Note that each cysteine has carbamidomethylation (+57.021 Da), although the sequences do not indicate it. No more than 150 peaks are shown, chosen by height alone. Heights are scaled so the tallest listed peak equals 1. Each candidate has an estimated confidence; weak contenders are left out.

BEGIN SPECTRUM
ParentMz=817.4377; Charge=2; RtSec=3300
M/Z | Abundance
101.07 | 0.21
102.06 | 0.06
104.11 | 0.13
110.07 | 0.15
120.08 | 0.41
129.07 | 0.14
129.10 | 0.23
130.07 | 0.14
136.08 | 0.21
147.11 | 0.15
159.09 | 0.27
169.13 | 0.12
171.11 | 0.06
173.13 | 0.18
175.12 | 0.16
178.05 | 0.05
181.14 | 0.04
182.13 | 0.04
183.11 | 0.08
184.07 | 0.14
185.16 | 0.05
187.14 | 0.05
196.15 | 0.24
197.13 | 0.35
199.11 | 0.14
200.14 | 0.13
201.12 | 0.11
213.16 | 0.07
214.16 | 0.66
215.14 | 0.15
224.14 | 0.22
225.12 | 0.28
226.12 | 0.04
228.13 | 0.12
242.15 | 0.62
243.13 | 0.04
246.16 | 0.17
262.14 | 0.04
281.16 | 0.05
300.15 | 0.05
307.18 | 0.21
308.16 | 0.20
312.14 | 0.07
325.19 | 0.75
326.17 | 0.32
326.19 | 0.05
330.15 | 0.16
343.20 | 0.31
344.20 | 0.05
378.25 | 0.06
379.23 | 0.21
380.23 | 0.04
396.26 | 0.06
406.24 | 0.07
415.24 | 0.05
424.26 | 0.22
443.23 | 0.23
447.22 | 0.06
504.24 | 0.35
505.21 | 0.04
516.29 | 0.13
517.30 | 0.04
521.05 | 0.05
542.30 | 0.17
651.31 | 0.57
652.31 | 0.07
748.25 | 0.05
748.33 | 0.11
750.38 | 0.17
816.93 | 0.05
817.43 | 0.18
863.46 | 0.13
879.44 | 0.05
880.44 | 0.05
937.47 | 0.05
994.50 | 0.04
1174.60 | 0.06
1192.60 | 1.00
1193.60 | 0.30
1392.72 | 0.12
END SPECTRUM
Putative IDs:
1. QLTVPTMLVFGANDK - 99%
PTMs: none
Molecular formula: C73H120N18O22S
Calculated monoisotopic mass: 1632.8545 Da
Matched intensity: 72%
Cleavages seen: 11 of 14
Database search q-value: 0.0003
Neutral mass: 1632.861 Da
Order not fixed by the main ion series: Q1-L2, P5-T6, A12-N13
Annotation:
  147.11 y1
  262.14 y2
  447.22 y4
  504.24 y5
  651.31 y6
  750.38 y7
  863.46 y8
  994.50 y9
  1192.60 y11
  1392.72 y13
  242.15 b2
  343.20 b3
  129.10 y1-H2O
  1174.60 y11-H2O
  224.14 b2-H2O
  225.12 b2-NH3
  325.19 b3-H2O
  326.17 b3-NH3
  424.26 b4-H2O
  101.07 a1
  214.16 a2
  817.43 prec²⁺
  129.07 internal-GA
  169.13 internal-VP-CO
  171.11 internal-PT-CO
  173.13 internal-TV-CO
  183.11 internal-TV-H2O
  185.16 internal-LV-CO
  187.14 internal-LT-CO
  197.13 internal-VP
  199.11 internal-PT
  201.12 internal-TV
  213.16 internal-LV
  215.14 internal-LT
  312.14 internal-PTM-H2O
  330.15 internal-PTM
  344.20 internal-MLV
  443.23 internal-PTML
  542.30 internal-PTMLV
  120.08 Imm-F
  326.19 b3-H2O M+1
  652.31 y6 M+1
  1193.60 y11 M+1

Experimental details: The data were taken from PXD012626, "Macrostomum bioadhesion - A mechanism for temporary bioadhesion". Biological source: Macrostomum lignano. Recorded for this sample: strain: DV1; material: tail tissue; extract: deglycosylated. The peptides result from digestion with trypsin. Which instrument and fragmentation? Q Exactive and HCD.